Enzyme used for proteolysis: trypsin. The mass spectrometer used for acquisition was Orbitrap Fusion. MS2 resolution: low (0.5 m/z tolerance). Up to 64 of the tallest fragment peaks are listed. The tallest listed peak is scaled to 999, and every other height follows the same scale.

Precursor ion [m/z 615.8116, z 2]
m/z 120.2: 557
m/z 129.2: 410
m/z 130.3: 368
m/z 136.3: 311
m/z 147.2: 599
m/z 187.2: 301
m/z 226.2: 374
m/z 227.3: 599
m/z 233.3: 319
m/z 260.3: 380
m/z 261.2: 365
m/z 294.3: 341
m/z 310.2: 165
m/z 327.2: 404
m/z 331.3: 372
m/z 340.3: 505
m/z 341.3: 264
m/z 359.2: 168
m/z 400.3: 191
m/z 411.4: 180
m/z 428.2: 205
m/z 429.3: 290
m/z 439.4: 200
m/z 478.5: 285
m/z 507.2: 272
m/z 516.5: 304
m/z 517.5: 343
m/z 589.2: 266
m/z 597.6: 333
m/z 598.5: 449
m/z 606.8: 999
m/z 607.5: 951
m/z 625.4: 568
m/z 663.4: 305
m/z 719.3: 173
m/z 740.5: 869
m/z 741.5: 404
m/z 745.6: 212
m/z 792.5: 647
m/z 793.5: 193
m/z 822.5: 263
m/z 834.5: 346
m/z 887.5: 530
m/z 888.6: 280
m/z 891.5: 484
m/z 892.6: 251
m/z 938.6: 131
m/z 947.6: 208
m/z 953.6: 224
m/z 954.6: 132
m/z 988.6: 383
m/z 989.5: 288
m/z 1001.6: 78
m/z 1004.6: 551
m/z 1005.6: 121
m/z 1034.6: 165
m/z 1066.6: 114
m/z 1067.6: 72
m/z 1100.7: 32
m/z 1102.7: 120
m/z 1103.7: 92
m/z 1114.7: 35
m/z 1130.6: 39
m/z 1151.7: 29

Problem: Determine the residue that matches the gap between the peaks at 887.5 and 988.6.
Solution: Difference 101.1, in line with threonine (T) (residue mass 101.0).

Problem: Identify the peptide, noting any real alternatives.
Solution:
* QNTFDFFALK (prob. 99%)

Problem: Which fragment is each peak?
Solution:
precursor-H2O++: 606.8
y_6: 740.5
y_1: 147.2
y_5: 625.4
imm(F): 120.2
y_7: 887.5
y_1-H2O: 129.2
b_3-NH3: 327.2
y_6 iso1: 741.5
y_8: 988.6
y_2: 260.3
b_2-NH3: 226.2
y_3: 331.3
y_8 iso1: 989.5
y_4: 478.5
y_7 iso1: 888.6
y_9: 1102.7
b_9-H2O: 1066.6
y_9 iso1: 1103.7